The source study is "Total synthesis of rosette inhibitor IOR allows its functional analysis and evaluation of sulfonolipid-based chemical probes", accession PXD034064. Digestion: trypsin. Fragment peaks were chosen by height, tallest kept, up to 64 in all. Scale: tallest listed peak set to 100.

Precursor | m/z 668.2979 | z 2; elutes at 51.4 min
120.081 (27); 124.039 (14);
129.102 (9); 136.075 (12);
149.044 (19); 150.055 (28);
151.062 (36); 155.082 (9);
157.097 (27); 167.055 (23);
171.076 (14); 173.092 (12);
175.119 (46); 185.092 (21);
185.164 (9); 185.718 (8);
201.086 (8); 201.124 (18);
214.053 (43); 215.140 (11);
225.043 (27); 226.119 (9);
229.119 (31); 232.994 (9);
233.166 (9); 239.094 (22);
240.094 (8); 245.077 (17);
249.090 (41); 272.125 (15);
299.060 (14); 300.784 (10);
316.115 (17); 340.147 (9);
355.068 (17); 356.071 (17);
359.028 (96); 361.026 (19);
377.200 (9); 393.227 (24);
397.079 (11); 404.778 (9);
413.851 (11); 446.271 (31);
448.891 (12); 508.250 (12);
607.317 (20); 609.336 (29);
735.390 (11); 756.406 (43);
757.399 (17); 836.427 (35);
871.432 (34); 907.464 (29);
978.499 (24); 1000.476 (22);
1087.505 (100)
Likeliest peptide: TM(ox)SEDFYGTLR
Probability: 99%
PTMs: oxidation on M2 | Elemental formula: C57H86N14O21S | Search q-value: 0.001 | Organism: Salpingoeca rosetta | Residues whose order the peaks leave open: T1-M2, G8-L10
Fragment matches:
m/z 120.08: imm(F)
m/z 136.08: imm(Y)
m/z 175.12: y1
m/z 185.09: b2-CH4SO
m/z 249.09: b2
m/z 272.13: b3-CH4SO
m/z 446.27: y4
m/z 609.34: y5
m/z 756.41: y6
m/z 871.43: y7
m/z 1000.48: y8
m/z 1087.51: y9